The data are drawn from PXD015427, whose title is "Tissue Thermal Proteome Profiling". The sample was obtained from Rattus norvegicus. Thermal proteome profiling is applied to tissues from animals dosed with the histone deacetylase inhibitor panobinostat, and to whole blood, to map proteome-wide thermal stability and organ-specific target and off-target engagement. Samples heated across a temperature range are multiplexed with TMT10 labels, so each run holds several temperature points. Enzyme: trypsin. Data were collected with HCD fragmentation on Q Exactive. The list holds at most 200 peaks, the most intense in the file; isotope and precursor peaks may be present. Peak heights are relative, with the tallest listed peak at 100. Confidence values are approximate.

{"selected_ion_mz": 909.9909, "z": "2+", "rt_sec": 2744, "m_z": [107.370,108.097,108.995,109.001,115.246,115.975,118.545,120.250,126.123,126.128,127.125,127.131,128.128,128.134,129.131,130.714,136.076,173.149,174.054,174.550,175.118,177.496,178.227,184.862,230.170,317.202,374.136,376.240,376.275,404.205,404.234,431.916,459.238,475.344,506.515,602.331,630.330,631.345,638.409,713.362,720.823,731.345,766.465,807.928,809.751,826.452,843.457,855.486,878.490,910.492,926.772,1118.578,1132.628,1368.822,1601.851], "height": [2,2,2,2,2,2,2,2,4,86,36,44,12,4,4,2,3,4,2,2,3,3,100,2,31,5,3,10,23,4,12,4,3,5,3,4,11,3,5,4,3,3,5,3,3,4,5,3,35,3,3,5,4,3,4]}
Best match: [TMT6plex]-SSPEM[Oxidation]LYQYVK[TMT6plex] (confidence 0.99)
Molecular formula: C77[13C]8H133N15[15N]2O24S
Monoisotopic mass: 1817.9639 Da
Intensity explained: 58%
Backbone bonds with an ion: 7 of 10
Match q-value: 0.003
Order not shown by the fragments: P3-E4, M5-Y7
Fragment assignments:
376.275: y1 +K[TMT6plex]
475.344: y2 +V
638.409: y3 +Y
766.465: y4 +Q
317.202: b1 +[TMT6plex]-S
404.234: b2 +S
630.330: b4 +PE
713.362: b5-CH4SO
826.452: b6-CH4SO
376.240: a2
602.331: a4
374.136: int(PEM[Oxidation])
136.076: immonium Y
230.170: tag ion
126.123: reporter
126.128: reporter
127.125: reporter
127.131: reporter
128.128: reporter
128.134: reporter
129.131: reporter